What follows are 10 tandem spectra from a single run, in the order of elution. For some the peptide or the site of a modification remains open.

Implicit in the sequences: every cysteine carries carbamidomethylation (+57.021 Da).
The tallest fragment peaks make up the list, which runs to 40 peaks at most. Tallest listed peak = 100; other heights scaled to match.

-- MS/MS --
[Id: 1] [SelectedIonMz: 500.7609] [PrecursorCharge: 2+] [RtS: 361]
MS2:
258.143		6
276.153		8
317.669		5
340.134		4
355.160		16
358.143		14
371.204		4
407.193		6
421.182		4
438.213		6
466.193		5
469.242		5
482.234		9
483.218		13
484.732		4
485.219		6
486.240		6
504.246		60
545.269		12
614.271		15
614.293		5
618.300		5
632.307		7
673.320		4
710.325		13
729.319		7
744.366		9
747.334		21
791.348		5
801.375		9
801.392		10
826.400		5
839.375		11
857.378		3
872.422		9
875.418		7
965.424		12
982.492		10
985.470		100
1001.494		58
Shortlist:
1) KAGAGAPSADR (prob. 90%)
Mods: none | Chemical formula: C40H69N15O15 | Bonds covered: 6 of 10 | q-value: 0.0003 | Observed mass: 999.507 Da
Peaks accounted for: 545.269 (y5), 673.320 (y7), 744.366 (y8), 801.392 (y9), 826.400 (b10), 872.422 (y10)

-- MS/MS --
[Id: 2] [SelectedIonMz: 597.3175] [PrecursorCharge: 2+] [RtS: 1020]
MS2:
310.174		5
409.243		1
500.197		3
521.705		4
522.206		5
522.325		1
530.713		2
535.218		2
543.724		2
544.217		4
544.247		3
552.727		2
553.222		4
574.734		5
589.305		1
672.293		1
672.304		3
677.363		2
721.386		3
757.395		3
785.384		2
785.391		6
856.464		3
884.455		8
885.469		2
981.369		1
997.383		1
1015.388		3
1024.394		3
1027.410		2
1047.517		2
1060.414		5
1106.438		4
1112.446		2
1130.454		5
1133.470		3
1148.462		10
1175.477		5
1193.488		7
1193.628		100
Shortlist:
1) RDGQSQLVYK (prob. 90%)
Mods: none | Chemical formula: C51H84N16O17 | Bonds covered: 5 of 9 | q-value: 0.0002 | Observed mass: 1192.620 Da
Peaks accounted for: 310.174 (y2), 409.243 (y3), 522.325 (y4), 544.247 (b5), 672.304 (b6), 757.395 (a7), 785.391 (b7), 856.464 (a8), 884.455 (b8), 1047.517 (b9), 1193.628 (precursor)

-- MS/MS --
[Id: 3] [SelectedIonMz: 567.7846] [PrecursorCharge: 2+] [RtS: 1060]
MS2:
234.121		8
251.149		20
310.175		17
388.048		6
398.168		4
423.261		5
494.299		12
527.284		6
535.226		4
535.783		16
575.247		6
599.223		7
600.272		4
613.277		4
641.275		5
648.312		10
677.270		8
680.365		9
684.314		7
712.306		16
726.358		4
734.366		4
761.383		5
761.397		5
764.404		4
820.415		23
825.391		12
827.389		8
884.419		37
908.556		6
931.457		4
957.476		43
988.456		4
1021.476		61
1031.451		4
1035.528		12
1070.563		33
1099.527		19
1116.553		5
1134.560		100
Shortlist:
1) LHGM[+15.9949]GEALYK (prob. 99%)
Mods: oxidation on M4 | Chemical formula: C50H79N13O15S | Bonds covered: 8 of 9 | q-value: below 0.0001 | Observed mass: 1133.555 Da
Peaks accounted for: 251.149 (b2), 310.175 (y2), 423.261 (y3), 494.299 (y4), 535.783 (precursor-CH4SO²⁺), 613.277 (a6), 641.275 (b6), 648.312 (b7-CH4SO), 680.365 (y6), 684.314 (a7), 712.306 (b7), 761.397 (b8-CH4SO), 820.415 (y8-CH4SO), 825.391 (b8), 827.389 (y7), 884.419 (y8), 957.476 (y9-CH4SO), 988.456 (b9), 1021.476 (y9), 1134.560 (precursor)

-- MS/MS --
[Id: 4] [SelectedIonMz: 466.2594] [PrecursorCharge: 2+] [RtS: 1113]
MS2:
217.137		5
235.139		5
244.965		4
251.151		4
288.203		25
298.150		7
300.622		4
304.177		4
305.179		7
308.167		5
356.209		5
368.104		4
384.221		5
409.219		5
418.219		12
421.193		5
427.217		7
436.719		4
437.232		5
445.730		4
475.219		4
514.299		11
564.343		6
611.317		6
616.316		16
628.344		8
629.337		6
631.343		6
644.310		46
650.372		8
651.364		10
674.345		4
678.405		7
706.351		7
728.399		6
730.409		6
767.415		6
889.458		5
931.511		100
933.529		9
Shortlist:
1) FRNPEIR (prob. 75%)
2) none of these (prob. 25%)
Observed mass: 930.504 Da
Peaks accounted for: 288.203 (y2), 304.177 (b2), 418.219 (b3), 514.299 (y4), 611.317 (y5-NH3), 616.316 (a5), 628.344 (y5), 644.310 (b5), 767.415 (y6-NH3), 931.511 (precursor)

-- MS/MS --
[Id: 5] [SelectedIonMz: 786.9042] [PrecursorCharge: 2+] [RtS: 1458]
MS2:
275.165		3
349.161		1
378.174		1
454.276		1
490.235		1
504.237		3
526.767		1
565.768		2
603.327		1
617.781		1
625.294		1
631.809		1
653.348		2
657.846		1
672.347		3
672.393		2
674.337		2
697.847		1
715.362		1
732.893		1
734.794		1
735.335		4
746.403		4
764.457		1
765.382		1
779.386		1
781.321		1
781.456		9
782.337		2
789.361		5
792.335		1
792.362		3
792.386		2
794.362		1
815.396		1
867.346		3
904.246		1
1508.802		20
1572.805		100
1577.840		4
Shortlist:
1) RPTVIVDPTM[+15.9949]GDAGK (prob. 60%)
2) none of these (prob. 40%)
Observed mass: 1571.794 Da
Peaks accounted for: 454.276 (b4), 781.456 (b7), 792.362 (y8), 1572.805 (precursor)

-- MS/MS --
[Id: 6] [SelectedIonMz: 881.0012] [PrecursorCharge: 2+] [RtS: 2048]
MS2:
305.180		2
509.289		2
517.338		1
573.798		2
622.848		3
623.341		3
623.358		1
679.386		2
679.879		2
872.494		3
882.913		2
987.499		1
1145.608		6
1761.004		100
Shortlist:
1) GLGVRPEHGLEVIVTGK (prob. 90%)
Mods: none | Chemical formula: C78H133N23O23 | Bonds covered: 4 of 16 | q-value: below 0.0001 | Observed mass: 1759.988 Da
Peaks accounted for: 305.180 (y3), 517.338 (y5), 622.848 (b12²⁺), 679.386 (b13²⁺), 872.494 (precursor-NH3²⁺), 1145.608 (b11), 1761.004 (precursor)

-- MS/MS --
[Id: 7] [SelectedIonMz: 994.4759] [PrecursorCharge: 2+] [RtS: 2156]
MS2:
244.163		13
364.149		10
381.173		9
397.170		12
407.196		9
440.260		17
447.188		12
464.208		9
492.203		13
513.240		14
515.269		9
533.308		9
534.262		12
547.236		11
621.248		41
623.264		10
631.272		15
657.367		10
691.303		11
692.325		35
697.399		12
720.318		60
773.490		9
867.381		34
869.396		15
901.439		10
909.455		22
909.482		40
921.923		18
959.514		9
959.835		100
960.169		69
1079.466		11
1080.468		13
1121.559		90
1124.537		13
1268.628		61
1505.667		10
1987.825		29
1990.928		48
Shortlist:
1) GEAYAEVFPDPDGISGHVK (prob. 90%)
Mods: none | Chemical formula: C89H130N22O30 | Bonds covered: 8 of 18 | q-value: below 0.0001 | Observed mass: 1986.937 Da
Peaks accounted for: 364.149 (internal-EAY), 440.260 (y4), 492.203 (b5), 621.248 (b6), 692.325 (a7), 697.399 (y7), 720.318 (b7), 867.381 (b8), 901.439 (y17²⁺), 909.482 (y9), 1079.466 (b10), 1080.468 (b10 13C), 1121.559 (y11), 1268.628 (y12)

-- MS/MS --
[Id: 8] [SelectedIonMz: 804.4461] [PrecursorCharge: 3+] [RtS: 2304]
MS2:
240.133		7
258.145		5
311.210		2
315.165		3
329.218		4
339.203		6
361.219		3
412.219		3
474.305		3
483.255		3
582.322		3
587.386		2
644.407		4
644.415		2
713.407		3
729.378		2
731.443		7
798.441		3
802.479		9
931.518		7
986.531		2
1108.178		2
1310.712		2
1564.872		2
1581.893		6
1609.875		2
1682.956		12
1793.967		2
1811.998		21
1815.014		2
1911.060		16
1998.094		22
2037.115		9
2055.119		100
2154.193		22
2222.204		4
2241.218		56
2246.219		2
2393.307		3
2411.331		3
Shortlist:
1) AVSVGSVETRPLGGGIEASGLLVSR (prob. 99%)
Mods: none | Chemical formula: C103H179N31O35 | Bonds covered: 17 of 24 | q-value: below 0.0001 | Observed mass: 2410.316 Da
Peaks accounted for: 240.133 (b3-H2O), 258.145 (b3), 339.203 (b4-H2O), 361.219 (y3), 474.305 (y4), 483.255 (b6-H2O), 582.322 (b7-H2O), 587.386 (y5), 644.407 (y6), 713.407 (y15²⁺), 729.378 (b8), 731.443 (y7), 798.441 (precursor-H2O³⁺), 802.479 (y8), 931.518 (y9), 986.531 (b10), 1310.712 (b14), 1564.872 (y16-NH3), 1581.893 (y16), 1609.875 (b17), 1682.956 (y17), 1793.967 (y18-H2O), 1811.998 (y18), 1911.060 (y19), 1998.094 (y20), 2037.115 (y21-H2O), 2055.119 (y21), 2154.193 (y22), 2241.218 (y23), 2411.331 (precursor)

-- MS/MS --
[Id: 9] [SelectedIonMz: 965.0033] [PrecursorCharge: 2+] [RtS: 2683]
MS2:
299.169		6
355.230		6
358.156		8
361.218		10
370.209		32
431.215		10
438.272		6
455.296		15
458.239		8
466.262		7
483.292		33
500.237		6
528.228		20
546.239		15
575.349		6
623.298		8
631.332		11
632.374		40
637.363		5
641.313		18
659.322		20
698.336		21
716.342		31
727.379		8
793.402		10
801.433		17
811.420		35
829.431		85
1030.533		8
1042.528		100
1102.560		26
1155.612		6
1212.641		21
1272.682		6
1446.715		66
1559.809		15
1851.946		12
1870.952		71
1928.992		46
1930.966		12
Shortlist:
1) AQVALPGPQPAFFFAPDR (prob. 90%)
Mods: none | Chemical formula: C92H133N23O23 | Bonds covered: 5 of 17 | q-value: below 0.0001 | Observed mass: 1927.992 Da
Peaks accounted for: 299.169 (b3), 370.209 (b4), 455.296 (a5), 458.239 (y4), 466.262 (b5-NH3), 483.292 (b5), 637.363 (b7), 1446.715 (y13), 1559.809 (y14), 1928.992 (precursor)

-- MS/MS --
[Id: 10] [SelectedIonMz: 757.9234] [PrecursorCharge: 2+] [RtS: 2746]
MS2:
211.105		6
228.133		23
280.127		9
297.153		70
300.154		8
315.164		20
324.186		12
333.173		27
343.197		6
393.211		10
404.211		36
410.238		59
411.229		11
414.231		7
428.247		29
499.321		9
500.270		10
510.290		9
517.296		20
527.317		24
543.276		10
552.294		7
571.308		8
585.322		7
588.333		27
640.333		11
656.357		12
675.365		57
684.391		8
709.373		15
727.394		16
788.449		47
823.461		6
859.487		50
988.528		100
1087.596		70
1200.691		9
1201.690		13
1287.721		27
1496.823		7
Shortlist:
1) NLSLVEALSAIAADK (prob. 99%)
Mods: none | Chemical formula: C66H115N17O23 | Bonds covered: 11 of 14 | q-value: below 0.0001 | Observed mass: 1513.832 Da
Peaks accounted for: 211.105 (b2-NH3), 228.133 (b2), 297.153 (b3-H2O), 300.154 (internal-VEA), 315.164 (b3), 333.173 (y3), 343.197 (internal-ALSA), 404.211 (y4), 410.238 (b4-H2O), 428.247 (b4), 499.321 (a5), 500.270 (y5-NH3), 510.290 (b5-NH3), 517.296 (y5), 527.317 (b5), 571.308 (y6-NH3), 588.333 (y6), 656.357 (b6), 675.365 (y7), 727.394 (b7), 788.449 (y8), 823.461 (b8-NH3), 859.487 (y9), 988.528 (y10), 1087.596 (y11), 1200.691 (y12), 1201.690 (y12 13C), 1287.721 (y13)

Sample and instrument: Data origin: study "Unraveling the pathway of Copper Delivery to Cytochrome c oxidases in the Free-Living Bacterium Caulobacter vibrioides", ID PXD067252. Sample species: Caulobacter vibrioides NA1000. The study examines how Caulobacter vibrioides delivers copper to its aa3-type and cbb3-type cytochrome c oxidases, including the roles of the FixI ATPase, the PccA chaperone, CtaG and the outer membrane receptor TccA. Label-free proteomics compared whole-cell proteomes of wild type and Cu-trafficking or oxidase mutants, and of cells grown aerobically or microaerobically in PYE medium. Sample details: strain: NA1000; material: whole cells. The digest was prepared with trypsin. What were the spectra measured on? timsTOF Pro.